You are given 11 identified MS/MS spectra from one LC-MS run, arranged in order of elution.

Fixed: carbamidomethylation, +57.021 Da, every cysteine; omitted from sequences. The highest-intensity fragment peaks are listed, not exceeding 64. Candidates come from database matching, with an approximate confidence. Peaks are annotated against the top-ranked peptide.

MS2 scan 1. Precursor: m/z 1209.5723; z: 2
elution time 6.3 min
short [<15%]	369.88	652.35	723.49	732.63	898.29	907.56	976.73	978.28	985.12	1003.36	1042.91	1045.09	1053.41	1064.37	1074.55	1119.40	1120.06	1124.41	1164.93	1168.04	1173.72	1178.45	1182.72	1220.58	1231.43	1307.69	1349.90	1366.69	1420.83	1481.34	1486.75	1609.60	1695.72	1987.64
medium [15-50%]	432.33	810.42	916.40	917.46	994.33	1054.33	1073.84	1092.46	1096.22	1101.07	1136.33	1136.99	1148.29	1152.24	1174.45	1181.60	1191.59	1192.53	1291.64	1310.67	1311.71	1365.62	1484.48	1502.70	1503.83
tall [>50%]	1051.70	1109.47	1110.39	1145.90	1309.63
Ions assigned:
432.33	y4
916.40	y10
1053.41	y11
1124.41	y12
1181.60	y13
1309.63	y14
1695.72	y18
1045.09	y23++
652.35	b8
810.42	b10
907.56	b11
994.33	b12
1109.47	b13
1365.62	b16
1502.70	b17
1051.70	b24++
1101.07	b25++
1291.64	y14-H2O
1092.46	b13-NH3
1220.58	b14-NH3
1110.39	b13 isotope
1182.72	y13 isotope
1310.67	y14 isotope
1366.69	b16 isotope
1503.83	b17 isotope
Candidate sequences:
* GSKGGHGAASPSDKGAHPSGGADDVAK: 0.99
Cleavages seen: 14 of 26
Organism: Mus musculus

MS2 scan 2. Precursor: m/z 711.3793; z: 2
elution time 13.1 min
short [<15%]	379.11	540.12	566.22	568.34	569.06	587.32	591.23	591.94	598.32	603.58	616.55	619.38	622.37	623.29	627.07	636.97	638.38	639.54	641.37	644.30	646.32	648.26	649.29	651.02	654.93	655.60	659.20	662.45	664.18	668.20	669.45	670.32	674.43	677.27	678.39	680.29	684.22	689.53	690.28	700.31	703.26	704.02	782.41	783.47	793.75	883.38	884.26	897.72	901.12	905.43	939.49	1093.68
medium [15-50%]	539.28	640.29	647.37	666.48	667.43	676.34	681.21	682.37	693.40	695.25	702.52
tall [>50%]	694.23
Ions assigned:
640.29	y5
939.49	y8
667.43	b7
782.41	b8
622.37	y5-H2O
623.29	y5-NH3
649.29	b7-H2O
702.52	precursor-H2O++
Candidate sequences:
* TPNGLAIDHRAEK: 0.90
Cleavages seen: 3 of 12
Organism: Mus musculus

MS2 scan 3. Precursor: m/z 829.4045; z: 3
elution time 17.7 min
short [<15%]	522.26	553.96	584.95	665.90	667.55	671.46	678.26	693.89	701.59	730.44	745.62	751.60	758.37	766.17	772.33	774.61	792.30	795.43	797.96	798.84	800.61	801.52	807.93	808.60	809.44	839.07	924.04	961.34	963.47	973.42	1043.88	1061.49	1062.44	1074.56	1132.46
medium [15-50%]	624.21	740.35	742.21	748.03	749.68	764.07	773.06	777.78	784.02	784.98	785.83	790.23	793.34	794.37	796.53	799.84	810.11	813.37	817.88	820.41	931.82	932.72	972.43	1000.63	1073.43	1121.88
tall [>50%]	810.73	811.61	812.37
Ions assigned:
1061.49	y10
1132.46	y11
810.73	y17++
839.07	y18++
1000.63	y21++
1121.88	y23++
624.21	b5
799.84	b17++
Candidate sequences:
* LMELHGEGGSSGKAAGDETGAKVER: 0.90
Cleavages seen: 8 of 24

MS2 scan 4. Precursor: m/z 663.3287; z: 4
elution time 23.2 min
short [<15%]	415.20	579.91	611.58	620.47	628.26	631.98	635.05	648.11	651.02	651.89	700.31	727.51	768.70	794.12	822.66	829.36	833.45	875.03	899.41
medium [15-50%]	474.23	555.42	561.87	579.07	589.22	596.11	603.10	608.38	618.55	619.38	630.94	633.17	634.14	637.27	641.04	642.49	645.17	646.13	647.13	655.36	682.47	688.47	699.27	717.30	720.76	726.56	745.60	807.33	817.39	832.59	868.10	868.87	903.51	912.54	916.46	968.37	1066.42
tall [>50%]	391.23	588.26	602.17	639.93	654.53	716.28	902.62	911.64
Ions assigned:
474.23	y5
588.26	y6
716.28	y7
829.36	y8
916.46	y9
561.87	b11++
654.53	b13++
768.70	b16++
832.59	b17++
555.42	b17+++
868.10	b18++
579.07	b18+++
911.64	b19++
968.37	b20++
726.56	b22+++
699.27	y7-NH3
899.41	y9-NH3
589.22	y6 isotope
717.30	y7 isotope
Candidate sequences:
* SVVVHAGEDDLGKGGNQASLQNGNAGR: 0.90
Cleavages seen: 9 of 26
Organism: Mus musculus

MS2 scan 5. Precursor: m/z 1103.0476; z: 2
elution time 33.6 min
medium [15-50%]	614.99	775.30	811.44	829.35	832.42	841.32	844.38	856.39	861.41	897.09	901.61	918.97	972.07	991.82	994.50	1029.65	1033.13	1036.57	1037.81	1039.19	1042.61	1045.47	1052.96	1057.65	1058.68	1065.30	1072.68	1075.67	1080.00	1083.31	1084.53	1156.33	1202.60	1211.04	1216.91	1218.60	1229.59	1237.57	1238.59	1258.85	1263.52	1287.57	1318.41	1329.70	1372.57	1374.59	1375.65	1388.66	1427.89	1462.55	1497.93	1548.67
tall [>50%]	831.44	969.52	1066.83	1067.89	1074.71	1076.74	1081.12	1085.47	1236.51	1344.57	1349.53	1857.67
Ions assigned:
861.41	y7
1236.51	y10
1349.53	y11
1462.55	y12
1039.19	y17++
856.39	b7
969.52	b8
1229.59	b10
1344.57	b11
994.50	b16++
1218.60	y10-H2O
844.38	y7-NH3 or y14-H2O++
1237.57	y10 isotope
Candidate sequences:
* KLEEDQIIMEDQNCKLAK: 0.99
Cleavages seen: 7 of 17
Organism: Mus musculus

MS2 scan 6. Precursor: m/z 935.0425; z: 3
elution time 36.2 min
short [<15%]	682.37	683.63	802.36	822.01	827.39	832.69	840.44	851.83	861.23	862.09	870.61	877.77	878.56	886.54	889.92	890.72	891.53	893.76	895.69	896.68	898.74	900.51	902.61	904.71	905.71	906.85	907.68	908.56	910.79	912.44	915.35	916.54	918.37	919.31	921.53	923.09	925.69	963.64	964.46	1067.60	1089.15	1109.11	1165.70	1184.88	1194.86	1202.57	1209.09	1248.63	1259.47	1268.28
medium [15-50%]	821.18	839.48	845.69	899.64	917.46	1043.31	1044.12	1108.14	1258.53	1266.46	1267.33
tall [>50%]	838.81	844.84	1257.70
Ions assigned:
899.64	y15++
963.64	y17++
1043.31	y18++
1108.14	y19++
1165.70	y20++
1209.09	y21++
1257.70	y22++
838.81	y22+++
917.46	y7-H2O or b8-H2O
Candidate sequences:
* ECPSDECGAGVFMGSHFDRHYCGK: 0.90
Cleavages seen: 7 of 23
Organism: Mus musculus

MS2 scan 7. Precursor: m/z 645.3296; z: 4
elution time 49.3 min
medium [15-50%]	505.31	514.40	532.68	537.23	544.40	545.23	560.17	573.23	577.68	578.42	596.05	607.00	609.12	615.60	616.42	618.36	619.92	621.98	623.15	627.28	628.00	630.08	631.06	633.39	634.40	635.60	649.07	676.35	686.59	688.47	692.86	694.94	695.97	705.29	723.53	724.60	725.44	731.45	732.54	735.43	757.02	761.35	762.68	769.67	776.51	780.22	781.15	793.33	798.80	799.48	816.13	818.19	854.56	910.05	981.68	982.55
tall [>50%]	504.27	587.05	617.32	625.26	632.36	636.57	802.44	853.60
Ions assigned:
504.27	y5
617.32	y6
688.47	y7
802.44	y8
694.94	y13++
776.51	y14++
514.40	b11++
596.05	b12++
725.44	b14++
981.68	b19++
618.36	y6 isotope
Candidate sequences:
* IASVKPSDAGTYVCQAQNALGTAQK: 0.90
Cleavages seen: 7 of 24
Organism: Mus musculus

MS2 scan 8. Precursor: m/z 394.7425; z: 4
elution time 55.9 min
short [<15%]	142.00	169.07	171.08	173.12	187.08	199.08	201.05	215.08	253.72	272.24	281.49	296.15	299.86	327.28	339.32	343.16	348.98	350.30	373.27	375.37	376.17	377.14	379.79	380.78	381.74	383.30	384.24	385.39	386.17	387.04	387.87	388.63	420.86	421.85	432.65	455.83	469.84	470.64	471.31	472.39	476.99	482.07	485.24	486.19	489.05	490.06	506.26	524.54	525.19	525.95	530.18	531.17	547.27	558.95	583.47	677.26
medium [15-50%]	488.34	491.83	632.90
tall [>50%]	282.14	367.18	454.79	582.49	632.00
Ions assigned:
350.30	y9+++
582.49	y10++
632.00	y11++
421.85	y11+++
454.79	y12+++
488.34	y13+++
215.08	b2
187.08	a2
385.39	a4
Candidate sequences:
* ITVVDALHEIPLKK: 0.99
Cleavages seen: 5 of 13
Organism: Mus musculus

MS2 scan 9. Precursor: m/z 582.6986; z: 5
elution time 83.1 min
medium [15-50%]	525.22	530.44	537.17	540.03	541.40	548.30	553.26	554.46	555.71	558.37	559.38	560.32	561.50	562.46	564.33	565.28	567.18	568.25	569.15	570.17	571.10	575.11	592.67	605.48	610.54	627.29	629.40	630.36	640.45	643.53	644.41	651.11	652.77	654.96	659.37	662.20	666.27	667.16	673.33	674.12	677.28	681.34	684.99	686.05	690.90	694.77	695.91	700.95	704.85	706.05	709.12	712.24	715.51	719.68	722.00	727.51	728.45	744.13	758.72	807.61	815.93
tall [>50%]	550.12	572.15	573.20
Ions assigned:
627.29	y6
643.53	y13++
568.25	y17+++
Candidate sequences:
* IVEFLQSFDEITAMTGDGVNDAPALKK: 0.90
Cleavages seen: 3 of 26
Organism: Mus musculus

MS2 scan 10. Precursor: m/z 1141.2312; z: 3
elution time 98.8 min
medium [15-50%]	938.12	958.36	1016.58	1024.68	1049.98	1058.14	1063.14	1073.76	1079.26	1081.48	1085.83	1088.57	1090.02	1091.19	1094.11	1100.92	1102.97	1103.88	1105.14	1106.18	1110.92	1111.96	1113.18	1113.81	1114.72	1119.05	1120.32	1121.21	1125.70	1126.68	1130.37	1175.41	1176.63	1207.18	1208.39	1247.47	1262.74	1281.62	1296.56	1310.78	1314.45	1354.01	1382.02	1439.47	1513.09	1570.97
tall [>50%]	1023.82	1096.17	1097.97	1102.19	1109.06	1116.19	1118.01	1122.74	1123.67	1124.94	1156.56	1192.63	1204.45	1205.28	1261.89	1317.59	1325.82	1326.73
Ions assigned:
938.12	y16++
1073.76	y19++
1130.37	y20++
1204.45	y21++
1261.89	y22++
1325.82	y23++
1382.02	y24++
1439.47	y25++
1513.09	y26++
1118.01	b20++
1310.78	b23++
Candidate sequences:
* APNDFNLQDFNVGDYIQAVLDRNLAENISR: 0.90
Cleavages seen: 11 of 29
Organism: Mus musculus

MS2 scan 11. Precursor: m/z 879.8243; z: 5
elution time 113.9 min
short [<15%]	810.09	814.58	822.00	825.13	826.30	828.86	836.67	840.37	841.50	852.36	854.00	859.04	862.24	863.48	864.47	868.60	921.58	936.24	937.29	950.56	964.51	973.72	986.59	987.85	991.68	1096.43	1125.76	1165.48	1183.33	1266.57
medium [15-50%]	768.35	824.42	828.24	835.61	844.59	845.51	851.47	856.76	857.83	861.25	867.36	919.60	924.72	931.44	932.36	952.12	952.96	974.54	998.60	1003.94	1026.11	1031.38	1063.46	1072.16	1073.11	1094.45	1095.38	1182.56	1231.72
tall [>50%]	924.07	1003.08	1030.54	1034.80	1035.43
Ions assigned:
768.35	y6
931.44	y7
1094.45	y8
1165.48	y9
1266.57	y10
851.47	b7
932.36	y7 isotope
1095.38	y8 isotope
Candidate sequences:
* FIQDSIFGLCPHMTEDNKDLIQGKDLLTAYYDVDYEK: 0.90
Cleavages seen: 6 of 36
Organism: Mus musculus

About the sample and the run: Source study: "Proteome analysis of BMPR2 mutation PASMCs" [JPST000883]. This one is from Mus musculus. Enzyme used for proteolysis: trypsin. Measured on Orbitrap Fusion ETD. The fragment scans are low resolution (about ±0.5 m/z).